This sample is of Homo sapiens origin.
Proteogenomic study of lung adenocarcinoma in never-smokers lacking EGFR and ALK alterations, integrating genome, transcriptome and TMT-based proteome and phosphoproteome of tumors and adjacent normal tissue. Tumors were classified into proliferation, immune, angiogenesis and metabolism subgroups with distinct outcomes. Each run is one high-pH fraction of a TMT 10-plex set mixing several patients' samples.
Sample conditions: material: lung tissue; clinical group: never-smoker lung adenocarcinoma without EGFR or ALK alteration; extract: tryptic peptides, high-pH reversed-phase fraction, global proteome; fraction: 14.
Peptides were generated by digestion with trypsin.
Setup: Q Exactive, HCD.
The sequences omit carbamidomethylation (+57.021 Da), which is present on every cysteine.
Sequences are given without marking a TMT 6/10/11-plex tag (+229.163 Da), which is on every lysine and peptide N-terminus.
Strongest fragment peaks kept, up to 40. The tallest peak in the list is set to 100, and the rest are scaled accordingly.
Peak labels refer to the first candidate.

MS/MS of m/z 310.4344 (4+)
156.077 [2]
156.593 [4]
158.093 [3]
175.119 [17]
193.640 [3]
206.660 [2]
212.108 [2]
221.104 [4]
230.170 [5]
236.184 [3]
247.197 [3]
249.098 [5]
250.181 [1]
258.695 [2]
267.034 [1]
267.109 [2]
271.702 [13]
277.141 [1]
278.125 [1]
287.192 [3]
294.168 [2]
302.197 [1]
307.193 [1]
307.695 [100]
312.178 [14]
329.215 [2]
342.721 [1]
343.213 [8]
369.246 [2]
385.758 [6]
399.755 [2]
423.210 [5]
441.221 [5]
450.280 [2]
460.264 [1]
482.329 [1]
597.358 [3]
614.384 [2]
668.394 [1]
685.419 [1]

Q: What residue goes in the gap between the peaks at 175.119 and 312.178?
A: The gap amounts to 137.059; the matching residue is histidine (H) at residue mass 137.059.

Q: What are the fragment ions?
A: y1 +R = 175.119, y2 +H = 312.178, y2^2 = 156.593, y3 +E = 441.221, b1^2 +R = 193.640, b2^2 +L = 250.181, b3 +D = 614.384, b3^2 = 307.695, b4 +A = 685.419, b4^2 = 343.213, b5^2 +L = 399.755, y1-NH3 = 158.093, y2-H2O = 294.168, y3-H2O = 423.210, y3-H2O^2 = 212.108, b2-NH3 = 482.329, b3-NH3 = 597.358, b4-NH3 = 668.394, int(EH-H2O) = 249.098, int(EH) = 267.109, intact tag = 230.170

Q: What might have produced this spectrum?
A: RLDALEHR (confidence 99%)

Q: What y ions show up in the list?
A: y1, y2 and y3.